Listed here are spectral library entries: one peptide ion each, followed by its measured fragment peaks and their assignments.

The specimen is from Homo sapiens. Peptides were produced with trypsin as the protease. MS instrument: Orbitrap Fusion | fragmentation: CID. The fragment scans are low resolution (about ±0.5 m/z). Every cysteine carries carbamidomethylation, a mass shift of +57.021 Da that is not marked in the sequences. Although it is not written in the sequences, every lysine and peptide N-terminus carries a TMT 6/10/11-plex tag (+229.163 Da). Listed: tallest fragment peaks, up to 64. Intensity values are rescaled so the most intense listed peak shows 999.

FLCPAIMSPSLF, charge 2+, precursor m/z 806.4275
280.2 69
463.3 105 y4
531.9 69
550.3 281 y5
575.5 113
578.9 61
643.8 106
650.3 110 b3
658.7 89
667.3 105
681.3 307 y6
682.3 86 y6 M+1
692.9 80
693.8 244
710.2 59
714.1 82
715.0 999
715.9 64
719.5 80 a4
723.8 171
725.7 73
728.6 135
729.4 57
733.1 56
761.0 85
777.3 64
780.6 87
782.8 90
785.4 96
788.9 69
797.6 251 precursor-H2O^2
818.3 124 b5
819.9 66
860.2 62
862.7 61
864.5 85
872.7 76
873.9 184
881.7 108
885.6 70
898.6 71
901.3 94
905.2 59
906.0 78
918.9 144
919.7 67
928.1 69
930.8 107
931.6 443 b6
932.6 142 b6 M+1
941.6 79
946.7 161
949.8 100
962.4 115 y9
968.4 123
970.2 75
976.7 83
1061.6 72
1062.6 358 b7
1063.6 215 b7 M+1
1149.7 449 b8
1150.8 120 b8 M+1
1195.0 63
1333.8 58 b10
P(correct): 0.99

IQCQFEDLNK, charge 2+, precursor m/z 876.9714
315.3 65 a1
343.2 121 b1
376.3 146 y1
471.3 126 b2
490.4 128 y2
603.4 999 y3
604.5 279 y3 M+1
631.4 79 b3
697.2 45
718.5 171 y4
719.3 113
759.4 121 b4
760.6 56 b4 M+1
798.4 97
799.5 76
832.0 183
846.4 70
847.5 81 y5
848.4 48 y5 M+1
854.4 61
855.0 40
862.4 36
868.8 379
906.5 65 b5
907.5 63
930.7 40
994.6 151 y6
995.6 155
996.6 41
1035.5 170 b6
1036.5 91 b6 M+1
1105.6 106 y7-NH3
1106.6 49 y7-NH3 M+1
1122.9 54
1123.6 57
1150.6 656 b7
1151.6 794
1152.5 253
1263.7 53 b8
1264.7 72 y8-H2O
1265.8 52 y8-H2O M+1
1266.7 58
1282.7 97 y8
1283.7 109
1284.9 43
1377.7 90 b9
1378.7 189
1379.6 90
1393.7 126 y9-NH3
1394.8 116 y9-NH3 M+1
1395.7 89
1396.7 95
1410.7 91 y9
1411.7 167
1412.7 67
1524.8 103
1579.0 39
1581.9 36
1594.9 85
1595.8 233
1596.8 326
1597.9 83
1598.8 109
1599.8 151
P(correct): 0.99

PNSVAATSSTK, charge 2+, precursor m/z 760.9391
230.2 120
376.3 172 y1
441.3 127 b2
477.3 144 y2
500.4 124 a3
528.4 269 b3
564.4 202 y3
599.4 186 a4
627.4 635 b4
628.4 114 b4 M+1
651.4 284 y4
652.6 154 y4 M+1
659.4 98
682.0 130
688.2 140
698.4 520 b5
699.4 168 b5 M+1
707.8 158
715.2 95
716.3 95
724.2 144
729.0 255
730.2 272
731.3 191
732.5 134
733.5 93
734.9 106
736.0 124
736.9 634
737.7 114
739.1 685
740.0 243
741.3 884
742.2 588
743.3 498
744.1 106
746.1 292
747.2 125
749.0 331
751.8 181 precursor-H2O^2
752.5 609
769.4 219 b6
770.4 101 b6 M+1
823.5 554 y6
824.5 199 y6 M+1
870.6 290 b7
871.5 128 b7 M+1
894.6 999 y7
895.6 278 y7 M+1
957.6 100 b8
993.6 250 y8
994.6 105 y8 M+1
1032.1 93
1080.6 192 y9
1095.6 99
1163.7 101
1291.7 248
1292.8 170
1362.8 371
1363.8 529
1364.8 443
1365.8 262
1366.8 382
1367.7 147
P(correct): 0.99

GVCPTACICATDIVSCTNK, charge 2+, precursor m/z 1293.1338
386.2 112 b2
546.4 275 b3
700.4 101
716.5 104 a5
744.5 175 b5
751.4 159 y4
815.6 207 b6
820.6 123
821.4 86
838.4 922 y5
839.4 112 y5 M+1
884.5 117
937.5 448 y6
938.5 151 y6 M+1
947.5 98 a7
975.5 348 b7
997.6 82
1012.1 178
1033.5 90
1050.6 999 y7
1051.7 148 y7 M+1
1060.5 173 a8
1088.6 293 b8
1089.6 112 b8 M+1
1101.1 85
1106.0 453
1123.8 96
1165.6 257 y8
1214.8 164
1238.9 241
1247.9 389
1248.6 393 b9
1249.6 119 b9 M+1
1262.7 113
1266.7 544 y9
1271.5 242
1276.6 144
1319.6 226 b10
1326.4 148
1337.8 227 y10
1376.6 81
1420.6 243 b11
1422.0 103
1448.5 108
1479.6 85
1480.6 121
1496.8 95
1497.9 422 y11
1498.8 86 y11 M+1
1535.7 938 b12
1536.8 433 b12 M+1
1610.7 200 y12
1648.8 338 b13
1649.8 125 b13 M+1
1658.5 465
1659.3 88
1719.8 93
1747.9 599 b14
1749.0 283 b14 M+1
1770.9 292 y13
1773.0 90
1816.7 116
1834.9 99 b15
1841.8 95 y14
P(correct): 0.99